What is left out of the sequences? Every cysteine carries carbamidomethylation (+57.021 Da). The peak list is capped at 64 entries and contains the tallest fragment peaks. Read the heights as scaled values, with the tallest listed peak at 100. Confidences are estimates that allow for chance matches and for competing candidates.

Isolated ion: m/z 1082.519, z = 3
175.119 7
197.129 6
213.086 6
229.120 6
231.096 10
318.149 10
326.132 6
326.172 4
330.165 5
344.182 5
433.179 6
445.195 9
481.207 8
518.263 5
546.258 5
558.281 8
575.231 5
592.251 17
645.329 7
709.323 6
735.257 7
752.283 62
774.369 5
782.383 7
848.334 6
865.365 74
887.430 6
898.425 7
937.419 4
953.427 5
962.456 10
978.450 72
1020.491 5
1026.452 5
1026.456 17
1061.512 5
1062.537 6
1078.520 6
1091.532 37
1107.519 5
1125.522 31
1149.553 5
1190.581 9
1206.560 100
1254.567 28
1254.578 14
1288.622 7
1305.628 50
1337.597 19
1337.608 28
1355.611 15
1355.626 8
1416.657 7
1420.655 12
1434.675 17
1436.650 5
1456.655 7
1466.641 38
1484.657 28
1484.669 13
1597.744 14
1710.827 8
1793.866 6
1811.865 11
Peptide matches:
#1 M[Oxidation]GIDLVHDEVETELLTEVDIILCCQER: confident, 98%
Modified residues: oxidation on M1
Calculated monoisotopic mass: 3244.5302 Da
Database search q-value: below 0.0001
Measured neutral mass: 3244.535 Da
Order taken from the database: M1-I3, D8-E9, C24-E26
Peaks accounted for: 1206.560 is y9+, 865.365 is y6+, 978.450 is y7+, 752.283 is y5+, 1305.628 is y10+, 1466.641 is b13-H2O+, 1091.532 is y8+, 1125.522 is b10+, 1254.567 is b11+, 1484.657 is b13+, 1337.608 is b12-H2O+, 1026.456 is b9+, 592.251 is y4+, 1434.675 is y11+, 1355.611 is b12+, 1597.744 is b14+, 1420.655 is b13-CH4SO+, 1811.865 is b16+, 962.456 is b9-CH4SO+, 231.096 is internal ET, 318.149 is b3+, 445.195 is internal TEVD, 481.207 is internal VHDE, 1710.827 is b15+, 175.119 is y1+, 1456.655 is a13+, 1416.657 is y11-H2O+, 782.383 is b7+, 645.329 is b6+, 735.257 is y5-NH3+, 709.323 is y11-NH3++, 1793.866 is b16-H2O+, 433.179 is b4+, 229.120 is internal ID, 848.334 is y6-NH3+, 213.086 is internal ET-H2O, 1107.519 is b10-H2O+, 518.263 is a5+, 344.182 is internal TEL, 546.258 is b5+, 1020.491 is b18++, 330.165 is internal VET, 326.172 is internal TEL-H2O

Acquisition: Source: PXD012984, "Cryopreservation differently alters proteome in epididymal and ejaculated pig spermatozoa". Sample organism: Sus scrofa domesticus. Sample details: material: spermatozoa. Protease: trypsin. Data acquired on TripleTOF 5600.